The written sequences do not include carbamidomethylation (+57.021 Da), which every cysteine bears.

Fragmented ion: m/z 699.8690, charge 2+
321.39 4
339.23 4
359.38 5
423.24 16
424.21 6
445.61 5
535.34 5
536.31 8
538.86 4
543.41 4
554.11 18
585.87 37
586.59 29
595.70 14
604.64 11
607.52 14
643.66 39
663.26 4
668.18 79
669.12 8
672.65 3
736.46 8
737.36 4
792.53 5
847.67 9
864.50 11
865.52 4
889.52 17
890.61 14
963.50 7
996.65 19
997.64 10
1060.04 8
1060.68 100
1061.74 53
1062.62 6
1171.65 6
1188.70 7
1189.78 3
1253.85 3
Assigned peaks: b3-H2O = 321.39 | b3 = 339.23 | y3 = 423.24 | y3+i = 424.21 | b5 = 535.34 | y4 = 536.31 | y10-H2O^2 = 585.87 | y5 = 607.52 | y11^2 = 643.66 | y6 = 736.46 | y6+i = 737.36 | b7 = 792.53 | y7 = 864.50 | y7+i = 865.52 | y8 = 963.50 | y9 = 1060.68 | y9+i = 1061.74 | y10-NH3 = 1171.65 | y10 = 1188.70 | y10+i = 1189.78
Proposed sequence: LPQPVQEAIM[+15.9949]EK
Confidence: very strong, 99%
Competing matches: nothing close
PTMs: oxidation on M10
Elemental formula: C61H103N15O20S
Theoretical neutral mass: 1397.7225 Da
Share of listed intensity explained: 56%
Bonds covered: 9 of 11
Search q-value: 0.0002
Protein: Nucleoid occlusion protein (noc, P37524)
Residues: 170-181

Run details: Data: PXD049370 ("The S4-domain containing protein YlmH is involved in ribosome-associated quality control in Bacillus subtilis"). Taxonomy: Bacillus subtilis subsp. subtilis str. 168. Experimental condition: strain: 168; material: cells; medium: LB; extract: anti-FLAG affinity pull-down, in-gel tryptic digest. The proteins were cleaved with trypsin. The instrument was Q Exactive Plus. Fragment m/z values are accurate only to about 0.5.